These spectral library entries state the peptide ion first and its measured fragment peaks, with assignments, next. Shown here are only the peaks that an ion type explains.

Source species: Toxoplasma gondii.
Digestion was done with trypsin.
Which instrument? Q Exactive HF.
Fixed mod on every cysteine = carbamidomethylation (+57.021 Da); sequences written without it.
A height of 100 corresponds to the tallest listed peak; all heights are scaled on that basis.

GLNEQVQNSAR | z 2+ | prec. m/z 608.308
86.10 30 L/I immonium
87.06 24 N immonium
101.07 15 Q immonium
102.06 15 E immonium
143.12 56 a2
171.11 24 b2
226.08 18 int NE-H2O
244.09 28 int NE
333.19 23 y3
414.19 17 b4
447.23 49 y4
557.27 14 y5-H2O
575.29 100 y5
674.36 91 y6
785.40 16 y7-NH3
802.42 92 y7
931.45 27 y8
1045.50 16 y9
Estimated probability: 99%

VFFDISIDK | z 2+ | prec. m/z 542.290
86.10 18 L/I immonium
120.08 100 F immonium
147.11 5 y1
201.12 6 int IS
219.15 87 a2
229.12 3 int DI
235.11 4 int FD-CO
247.14 23 b2
262.14 17 y2
263.10 8 int FD
267.15 6 int FF-CO
295.14 4 int FF
298.14 5 int DIS-H2O
316.15 6 int DIS
375.22 12 y3
376.19 5 int FDI
410.17 5 int FFD
429.23 4 int DISI
462.25 18 y4
463.22 9 int FDIS
575.34 23 y5
690.37 20 y6
837.44 55 y7
984.50 10 y8
Estimated probability: 99%

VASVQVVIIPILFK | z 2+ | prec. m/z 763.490
143.12 12 a2
171.11 18 b2
240.13 49 b3-H2O
258.14 25 b3
294.18 14 y2
312.23 14 int VVI
315.17 11 int SVQ
324.23 21 int IIP
327.20 16 int VQV
339.20 23 b4-H2O
386.20 14 int ASVQ
407.27 21 y3
617.40 100 y5
730.48 19 y6
843.57 25 y7
942.64 50 y8
1041.71 25 y9
Estimated probability: 99%

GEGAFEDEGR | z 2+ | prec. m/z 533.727
84.05 16 E-H2O immonium
120.08 46 F immonium
158.09 20 y1-NH3
159.08 50 a2
175.12 29 y1
187.07 41 b2
232.14 27 y2
244.09 65 b3
361.18 41 y3
476.21 46 y4
605.25 66 y5
752.32 100 y6
823.37 17 y7
880.37 45 y8
Estimated probability: 99%

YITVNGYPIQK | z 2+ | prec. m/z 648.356
136.08 80 Y immonium
147.11 11 y1
173.13 33 int TV-CO
201.12 16 int TV
215.14 6 int IT
249.16 100 a2
257.16 7 y2-H2O
258.15 14 y2-NH3
275.17 11 y2
277.16 35 b2
335.14 5 int NGY
339.20 17 int PIQ
360.19 21 b3-H2O
378.20 11 b3
485.31 89 y4
705.40 19 y6
802.42 7 y7-NH3
819.44 37 y7
918.50 13 y8
1019.56 36 y9
Estimated probability: 99%